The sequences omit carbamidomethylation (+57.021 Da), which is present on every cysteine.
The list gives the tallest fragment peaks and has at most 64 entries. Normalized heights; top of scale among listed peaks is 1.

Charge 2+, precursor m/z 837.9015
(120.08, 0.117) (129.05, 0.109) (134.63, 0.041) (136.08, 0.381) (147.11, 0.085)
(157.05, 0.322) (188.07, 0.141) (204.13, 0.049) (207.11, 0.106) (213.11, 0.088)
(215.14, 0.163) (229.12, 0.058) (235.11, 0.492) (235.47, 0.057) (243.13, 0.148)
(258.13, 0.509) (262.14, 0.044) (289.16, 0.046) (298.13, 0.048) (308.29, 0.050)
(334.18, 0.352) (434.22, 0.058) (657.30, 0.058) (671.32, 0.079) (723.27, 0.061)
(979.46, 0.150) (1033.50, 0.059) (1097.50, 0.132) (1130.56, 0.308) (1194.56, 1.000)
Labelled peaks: F immonium (120.08) | Y immonium (136.08) | y(1) (147.11) | y(2) (204.13) | a(2) (207.11) | b(2) (235.11) | b(3) (334.18) | y(13)++ (671.32) | y(11) (1097.50) | y(12)-CH4SO (1130.56) | y(12) (1194.56)
First choice: AYVFPGQGAQFTGM[+15.9949]GK 90%
Molecular formula: C76H111N19O22S; Monoisotopic mass: 1673.7872 Da; Matched intensity: 58%; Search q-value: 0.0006; Neutral mass: 1673.788 Da

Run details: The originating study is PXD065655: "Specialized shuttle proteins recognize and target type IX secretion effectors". Biological source: Flavobacterium johnsoniae. The sample: strain: CJ1827 (streptomycin-resistant derivative of ATCC 17061); material: cell lysate; medium: Casitone Yeast Extract (CYE); extract: anti-GFP co-immunoprecipitation after DSSO cross-linking. The proteins had been digested by trypsin. Measured on Q Exactive Plus. These are deconvoluted peaks, so an ion of higher charge, the precursor included, can appear at its 1+ m/z.